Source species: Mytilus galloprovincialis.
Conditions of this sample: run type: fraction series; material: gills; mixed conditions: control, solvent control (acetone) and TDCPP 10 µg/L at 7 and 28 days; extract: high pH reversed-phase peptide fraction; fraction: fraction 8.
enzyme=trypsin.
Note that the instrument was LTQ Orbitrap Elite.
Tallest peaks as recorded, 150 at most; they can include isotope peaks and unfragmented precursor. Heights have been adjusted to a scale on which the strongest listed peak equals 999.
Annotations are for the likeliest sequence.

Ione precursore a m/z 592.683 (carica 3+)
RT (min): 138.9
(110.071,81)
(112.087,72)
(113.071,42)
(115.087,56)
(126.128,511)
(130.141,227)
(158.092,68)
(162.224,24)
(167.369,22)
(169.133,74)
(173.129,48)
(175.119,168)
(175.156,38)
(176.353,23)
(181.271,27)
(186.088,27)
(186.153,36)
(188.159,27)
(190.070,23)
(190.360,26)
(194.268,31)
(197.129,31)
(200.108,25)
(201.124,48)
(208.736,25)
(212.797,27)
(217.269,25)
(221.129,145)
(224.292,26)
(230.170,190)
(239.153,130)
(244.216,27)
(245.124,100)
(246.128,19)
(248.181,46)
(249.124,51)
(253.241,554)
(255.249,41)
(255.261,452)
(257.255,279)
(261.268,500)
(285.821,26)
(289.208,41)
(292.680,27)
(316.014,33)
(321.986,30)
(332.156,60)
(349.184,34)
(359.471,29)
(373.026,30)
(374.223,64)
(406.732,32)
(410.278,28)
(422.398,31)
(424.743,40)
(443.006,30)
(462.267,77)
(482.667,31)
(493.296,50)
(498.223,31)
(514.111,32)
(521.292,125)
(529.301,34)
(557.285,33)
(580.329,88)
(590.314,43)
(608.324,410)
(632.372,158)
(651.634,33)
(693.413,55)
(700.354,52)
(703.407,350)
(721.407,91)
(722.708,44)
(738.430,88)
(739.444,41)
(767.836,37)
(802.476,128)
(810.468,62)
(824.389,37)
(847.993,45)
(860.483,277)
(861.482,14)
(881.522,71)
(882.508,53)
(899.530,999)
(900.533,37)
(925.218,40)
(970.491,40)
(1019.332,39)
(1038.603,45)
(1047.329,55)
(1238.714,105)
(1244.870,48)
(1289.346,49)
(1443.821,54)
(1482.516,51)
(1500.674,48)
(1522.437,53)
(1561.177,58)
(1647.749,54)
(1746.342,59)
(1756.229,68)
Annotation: 175.119 y1; 349.184 y3; 462.267 y4; 632.372 y6; 703.407 y7; 802.476 y8; 899.530 y9; 374.223 b2; 521.292 b3; 608.324 b4; 721.407 b5; 158.092 y1-17; 245.124 y2-17; 332.156 y3-17; 881.522 y9-18; 882.508 y9-17; 1038.603 y10-17; 1238.714 y12-17; 590.314 b4-18; 860.483 b6-17; 289.208 a1; 493.296 a3; 580.329 a4; 693.413 a5; 169.133 int. PV-28; 173.129 int. SL-28; 197.129 int. PV; 201.124 int. SL; 112.087 R-17 immonium; 230.170 tag ion; 126.128 reporter ion; 130.141 reporter ion; 246.128 y2-17 M+1; 861.482 b6-17 M+1; 900.533 y9 M+1
Hits:
  [+229.1629]-SGFSLRPVAGLLSSR | near certain, 99%
Modifications: a TMT 6/10/11-plex tag on the N-terminus; Calculated monoisotopic mass: 1775.0257 Da; Matched intensity: 52%; Bonds covered: 11 of 14; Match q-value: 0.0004; Protein: phenylalanine 4-monooxygenase (MGAL_10B034355, A0A8B6G0G5); Species: Mytilus galloprovincialis; Order taken from the database: S1-G2, G10-L11